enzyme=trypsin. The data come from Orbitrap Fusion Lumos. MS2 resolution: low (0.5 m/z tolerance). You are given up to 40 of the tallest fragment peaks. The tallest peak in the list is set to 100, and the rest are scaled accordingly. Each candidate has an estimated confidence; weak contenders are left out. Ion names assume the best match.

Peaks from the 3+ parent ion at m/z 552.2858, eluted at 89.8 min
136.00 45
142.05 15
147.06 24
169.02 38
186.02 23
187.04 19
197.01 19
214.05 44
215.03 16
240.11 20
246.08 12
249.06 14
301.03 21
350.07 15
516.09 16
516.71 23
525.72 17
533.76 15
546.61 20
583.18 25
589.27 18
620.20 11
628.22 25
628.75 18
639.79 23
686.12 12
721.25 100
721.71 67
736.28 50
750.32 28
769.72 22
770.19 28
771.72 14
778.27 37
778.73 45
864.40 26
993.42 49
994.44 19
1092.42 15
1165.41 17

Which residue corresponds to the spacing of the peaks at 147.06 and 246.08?
Gap of 99.02 observed, consistent with residue mass 99.07 for valine (V).

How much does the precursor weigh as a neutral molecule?
The m/z less the proton mass (1.00728), all multiplied by 3, is 1653.836 Da.

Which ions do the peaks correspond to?
| m/z | ion |
|---|---|
| 136.00 | Y immonium |
| 147.06 | y(1) |
| 186.02 | a(2) |
| 197.01 | b(2)-NH3 |
| 214.05 | b(2) |
| 246.08 | y(2) |
| 533.76 | b(9)²⁺ |
| 589.27 | y(6) |
| 628.22 | y(11)²⁺ |
| 686.12 | y(12)²⁺ |
| 721.25 | y(13)²⁺ |
| 736.28 | y(7) |
| 778.73 | y(14)²⁺ |
| 864.40 | y(8) |
| 993.42 | y(9) |
| 994.44 | y(9)+i |
| 1092.42 | y(10) |

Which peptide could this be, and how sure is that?
VNADYVEKFTNGAVK
Confidence in the match: firm
Other possibilities: none

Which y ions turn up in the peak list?
y1, y2, y6, y7, y8, y9, y10, y11, y12, y13 and y14.

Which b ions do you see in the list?
b2 and b9.